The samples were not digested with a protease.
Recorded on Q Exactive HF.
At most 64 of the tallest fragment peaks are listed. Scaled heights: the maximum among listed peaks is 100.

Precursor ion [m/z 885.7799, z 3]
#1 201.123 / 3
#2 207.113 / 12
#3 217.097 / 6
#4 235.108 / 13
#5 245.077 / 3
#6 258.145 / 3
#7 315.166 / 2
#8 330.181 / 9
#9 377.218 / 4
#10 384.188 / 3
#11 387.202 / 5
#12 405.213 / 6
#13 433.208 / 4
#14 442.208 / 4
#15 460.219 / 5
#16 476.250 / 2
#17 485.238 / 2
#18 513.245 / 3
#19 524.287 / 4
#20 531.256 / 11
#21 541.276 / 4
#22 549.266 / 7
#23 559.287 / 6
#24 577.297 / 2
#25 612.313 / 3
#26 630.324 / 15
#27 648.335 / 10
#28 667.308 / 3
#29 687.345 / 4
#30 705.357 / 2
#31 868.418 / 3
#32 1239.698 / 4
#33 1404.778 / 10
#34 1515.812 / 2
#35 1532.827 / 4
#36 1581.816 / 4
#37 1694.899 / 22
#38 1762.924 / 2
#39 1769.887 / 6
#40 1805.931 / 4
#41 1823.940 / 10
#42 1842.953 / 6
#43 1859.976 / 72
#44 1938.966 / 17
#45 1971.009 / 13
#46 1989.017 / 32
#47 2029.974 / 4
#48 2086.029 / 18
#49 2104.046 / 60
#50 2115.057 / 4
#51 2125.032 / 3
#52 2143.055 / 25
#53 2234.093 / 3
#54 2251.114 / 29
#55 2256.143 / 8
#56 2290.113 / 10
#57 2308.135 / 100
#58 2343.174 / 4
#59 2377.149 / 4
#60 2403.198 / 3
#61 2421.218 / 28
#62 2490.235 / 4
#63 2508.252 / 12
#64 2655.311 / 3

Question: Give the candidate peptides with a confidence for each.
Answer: {"FSLGFDEPTEQPVRKNKMASNIF": "99%"}

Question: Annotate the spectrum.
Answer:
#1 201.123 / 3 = internal-SL
#2 207.113 / 12 = a2
#3 217.097 / 6 = b2-18
#4 235.108 / 13 = b2
#5 245.077 / 3 = internal-DE
#6 258.145 / 3 = internal-SLG
#7 315.166 / 2 = internal-SNI
#8 330.181 / 9 = b3-18
#9 377.218 / 4 = a4
#10 384.188 / 3 = n/a
#11 387.202 / 5 = b4-18
#12 405.213 / 6 = b4
#13 433.208 / 4 = internal-LGFD
#14 442.208 / 4 = n/a
#15 460.219 / 5 = n/a
#16 476.250 / 2 = n/a
#17 485.238 / 2 = n/a
#18 513.245 / 3 = n/a
#19 524.287 / 4 = n/a
#20 531.256 / 11 = n/a
#21 541.276 / 4 = n/a
#22 549.266 / 7 = n/a
#23 559.287 / 6 = n/a
#24 577.297 / 2 = n/a
#25 612.313 / 3 = n/a
#26 630.324 / 15 = n/a
#27 648.335 / 10 = n/a
#28 667.308 / 3 = b6
#29 687.345 / 4 = n/a
#30 705.357 / 2 = n/a
#31 868.418 / 3 = n/a
#32 1239.698 / 4 = n/a
#33 1404.778 / 10 = y12
#34 1515.812 / 2 = y13-17
#35 1532.827 / 4 = y13
#36 1581.816 / 4 = n/a
#37 1694.899 / 22 = n/a
#38 1762.924 / 2 = y15
#39 1769.887 / 6 = n/a
#40 1805.931 / 4 = n/a
#41 1823.940 / 10 = n/a
#42 1842.953 / 6 = y16-17
#43 1859.976 / 72 = y16
#44 1938.966 / 17 = n/a
#45 1971.009 / 13 = y17-18
#46 1989.017 / 32 = y17
#47 2029.974 / 4 = n/a
#48 2086.029 / 18 = y18-18
#49 2104.046 / 60 = y18
#50 2115.057 / 4 = n/a
#51 2125.032 / 3 = n/a
#52 2143.055 / 25 = n/a
#53 2234.093 / 3 = y19-17
#54 2251.114 / 29 = y19
#55 2256.143 / 8 = n/a
#56 2290.113 / 10 = y20-18
#57 2308.135 / 100 = y20
#58 2343.174 / 4 = n/a
#59 2377.149 / 4 = b21
#60 2403.198 / 3 = y21-18
#61 2421.218 / 28 = y21
#62 2490.235 / 4 = b22
#63 2508.252 / 12 = y22
#64 2655.311 / 3 = p

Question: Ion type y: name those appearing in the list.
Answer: y12, y13, y15, y16, y17, y18, y19, y20, y21 and y22.

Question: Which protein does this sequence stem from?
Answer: Jupiter microtubule associated homolog 1 (JPT1, Q9UK76, Homo sapiens), residues 30 to 52.

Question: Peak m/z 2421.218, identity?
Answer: The ion at m/z 2421.218 is y21, corresponding to the last 21 residues (LGFDEPTEQPVRKNKMASNIF), charge 1+.